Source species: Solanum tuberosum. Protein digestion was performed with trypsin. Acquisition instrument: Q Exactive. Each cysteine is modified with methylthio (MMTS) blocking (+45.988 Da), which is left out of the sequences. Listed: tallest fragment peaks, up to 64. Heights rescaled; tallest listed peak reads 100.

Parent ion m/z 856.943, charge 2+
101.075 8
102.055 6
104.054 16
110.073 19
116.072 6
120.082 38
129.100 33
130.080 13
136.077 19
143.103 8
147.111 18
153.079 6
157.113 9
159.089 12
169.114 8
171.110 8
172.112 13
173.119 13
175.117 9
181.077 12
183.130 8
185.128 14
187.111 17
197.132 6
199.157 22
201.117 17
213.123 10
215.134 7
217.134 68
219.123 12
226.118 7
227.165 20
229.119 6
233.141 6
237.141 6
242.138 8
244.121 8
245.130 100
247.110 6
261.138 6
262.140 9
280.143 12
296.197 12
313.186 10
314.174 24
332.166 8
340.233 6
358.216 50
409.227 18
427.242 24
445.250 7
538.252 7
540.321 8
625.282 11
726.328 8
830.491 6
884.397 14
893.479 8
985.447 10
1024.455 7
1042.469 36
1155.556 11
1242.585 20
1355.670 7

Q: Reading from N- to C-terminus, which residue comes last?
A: Residue: lysine (K).

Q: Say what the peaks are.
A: immonium E = 102.06, immonium M = 104.05, immonium F = 120.08, y1 = 147.11, a2 = 217.13, b2 = 245.13, y2 = 262.14, b3 = 358.22, y4 = 538.25, b5-H2O = 540.32, y5 = 625.28, y6 = 726.33, y8 = 884.40, y9 = 985.45, y10-H2O = 1024.46, y10 = 1042.47, y11 = 1155.56, y12 = 1242.59, y13 = 1355.67

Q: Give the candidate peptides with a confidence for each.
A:
  MLLLSLGTGTTSEFDK 99%

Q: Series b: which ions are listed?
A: b2 and b3.

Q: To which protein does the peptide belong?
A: Patatin group A-3 (Q2MY58), residues 254 to 269; the same sequence is also encoded elsewhere (other genes: 10).

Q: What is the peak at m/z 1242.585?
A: The ion y12 gives the peak at m/z 1242.585; it corresponds to the last 12 residues (SLGTGTTSEFDK), charge 1+.

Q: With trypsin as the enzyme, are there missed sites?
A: Zero.